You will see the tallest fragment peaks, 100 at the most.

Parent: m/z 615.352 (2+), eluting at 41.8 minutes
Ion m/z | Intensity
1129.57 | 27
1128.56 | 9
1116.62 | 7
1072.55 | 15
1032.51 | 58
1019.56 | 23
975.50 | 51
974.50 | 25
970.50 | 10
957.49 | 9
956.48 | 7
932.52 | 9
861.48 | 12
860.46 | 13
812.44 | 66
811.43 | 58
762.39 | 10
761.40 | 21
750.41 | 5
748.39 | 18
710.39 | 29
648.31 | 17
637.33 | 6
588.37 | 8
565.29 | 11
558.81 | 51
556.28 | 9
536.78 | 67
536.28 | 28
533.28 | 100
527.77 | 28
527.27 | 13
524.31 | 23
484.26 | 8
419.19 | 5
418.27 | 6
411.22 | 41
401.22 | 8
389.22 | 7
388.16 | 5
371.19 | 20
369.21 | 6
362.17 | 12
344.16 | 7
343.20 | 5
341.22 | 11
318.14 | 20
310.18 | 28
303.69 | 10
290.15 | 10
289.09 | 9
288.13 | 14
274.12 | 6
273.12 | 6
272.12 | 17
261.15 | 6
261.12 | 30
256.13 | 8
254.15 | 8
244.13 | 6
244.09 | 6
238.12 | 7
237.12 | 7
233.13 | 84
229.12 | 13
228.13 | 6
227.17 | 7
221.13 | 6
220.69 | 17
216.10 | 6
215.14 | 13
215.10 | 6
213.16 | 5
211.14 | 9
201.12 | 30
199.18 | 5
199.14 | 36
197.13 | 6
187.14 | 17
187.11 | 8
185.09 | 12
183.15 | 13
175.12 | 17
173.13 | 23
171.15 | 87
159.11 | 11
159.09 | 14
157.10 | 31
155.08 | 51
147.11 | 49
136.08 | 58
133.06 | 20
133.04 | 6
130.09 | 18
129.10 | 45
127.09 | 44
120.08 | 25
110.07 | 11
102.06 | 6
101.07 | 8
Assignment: IPSALC[Carbamidomethyl]GITGLK
ID confidence: 0.99
Elemental formula: C54H96N14O16S
Backbone bonds with an ion: 9 of 11
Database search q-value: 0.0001
Observed mass: 1228.689 Da
Residues the ladder does not order: G7-I8, T9-G10
Peak labels: 129.10 y1-H2O, 130.09 y1-NH3, 133.04 Imm-C(cam), 147.11 y1, 183.15 a2, 211.14 b2, 341.22 a4, 369.21 b4, 418.27 y4, 558.81 y11(2+), 588.37 y6, 748.39 y7, 812.44 b8, 861.48 y8, 932.52 y9, 970.50 b10, 1019.56 y10, 1116.62 y11
Probably co-isolated: VGPYTWITYK (2+, m/z 614.33): 157.10 b2, 254.15 b3, 310.18 y2, 411.22 y3, 524.31 y4, 710.39 y5, 811.43 y6, 974.50 y7, 1128.56 y9

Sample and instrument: Sampled organism(s): Arabidopsis thaliana. Sample details: material: anthers; time: flower stage 12-15; genotype: wild type; extract: anti-FLAG immunoprecipitation. The sample was digested using trypsin. Instrument = LTQ; fragmentation = HCD.